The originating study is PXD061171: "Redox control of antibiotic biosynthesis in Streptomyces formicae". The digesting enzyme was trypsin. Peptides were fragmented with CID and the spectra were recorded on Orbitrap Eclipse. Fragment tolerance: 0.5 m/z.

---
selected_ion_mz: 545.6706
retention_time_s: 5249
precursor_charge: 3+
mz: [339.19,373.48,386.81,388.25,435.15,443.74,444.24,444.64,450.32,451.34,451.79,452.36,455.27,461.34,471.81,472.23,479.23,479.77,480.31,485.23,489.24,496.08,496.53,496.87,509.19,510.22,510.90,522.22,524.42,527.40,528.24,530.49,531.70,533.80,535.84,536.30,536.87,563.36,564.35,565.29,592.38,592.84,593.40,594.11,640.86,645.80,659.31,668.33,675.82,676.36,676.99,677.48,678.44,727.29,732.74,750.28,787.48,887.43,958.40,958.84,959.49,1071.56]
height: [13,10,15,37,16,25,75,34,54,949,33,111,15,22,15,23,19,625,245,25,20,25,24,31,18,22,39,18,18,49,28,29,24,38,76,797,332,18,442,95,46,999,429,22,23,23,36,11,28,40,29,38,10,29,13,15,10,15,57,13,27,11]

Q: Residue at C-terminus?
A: Lysine (K).

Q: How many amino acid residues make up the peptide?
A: A total of 10 residues.

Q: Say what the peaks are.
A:
444.24 b6^2
451.34 y1
479.77 b7^2
536.30 b8^2
564.35 y2
565.29 y2 iso1
592.84 b9^2
659.31 b4
887.43 b6
958.40 b7
1071.56 b8

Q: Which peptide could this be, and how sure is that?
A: [+304.2071]-GPAELDALLK[+304.2071]
Assignment confidence: near certain, 99%

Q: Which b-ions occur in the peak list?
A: b4, b6, b7, b8 and b9.

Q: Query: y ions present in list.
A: y1 and y2.

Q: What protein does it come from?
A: Lipoprotein (KY5_1924c, A0A291Q5Q7), residues 160 to 169.

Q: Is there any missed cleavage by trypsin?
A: Zero.